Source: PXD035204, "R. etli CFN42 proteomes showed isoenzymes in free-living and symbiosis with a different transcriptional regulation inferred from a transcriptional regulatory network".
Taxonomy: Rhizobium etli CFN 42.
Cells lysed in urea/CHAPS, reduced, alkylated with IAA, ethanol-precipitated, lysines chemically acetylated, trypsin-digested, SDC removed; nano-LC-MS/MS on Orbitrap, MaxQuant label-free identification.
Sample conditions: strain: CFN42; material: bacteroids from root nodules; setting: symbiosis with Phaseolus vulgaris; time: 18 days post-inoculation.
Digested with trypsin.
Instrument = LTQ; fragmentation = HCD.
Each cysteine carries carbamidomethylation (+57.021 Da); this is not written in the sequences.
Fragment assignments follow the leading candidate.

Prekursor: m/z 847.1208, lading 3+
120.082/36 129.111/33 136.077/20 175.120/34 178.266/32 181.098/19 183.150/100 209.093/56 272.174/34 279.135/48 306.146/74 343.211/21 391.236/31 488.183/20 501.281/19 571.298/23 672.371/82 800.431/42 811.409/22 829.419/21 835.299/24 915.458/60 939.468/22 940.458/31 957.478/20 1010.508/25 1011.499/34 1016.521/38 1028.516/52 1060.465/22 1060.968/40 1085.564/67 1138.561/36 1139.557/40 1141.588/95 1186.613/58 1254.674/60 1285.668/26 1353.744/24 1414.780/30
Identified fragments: {"y1": 175.120, "b10^2": 571.298, "y6": 672.371, "y7": 800.431, "y8": 915.458, "y10": 1085.564, "b10": 1141.588, "y11": 1186.613, "b11": 1254.674, "b12": 1353.744}
Best candidate: DMLSWRPAAIIVTGLDQPAETVR
Confidence: fairly high, 90%
Other possibilities: none in contention
Modifications: none
Calculated mass: 2538.3264 Da
Precursor error: +5.6 ppm
Backbone bonds with an ion: 8 of 22
Protein: Probable transcriptional regulator protein, LacI family (RHE_PF00087, Q2JZK6)
Species: Rhizobium etli
Order not fixed by the main ion series: D1-I10, G14-L15, P18-V22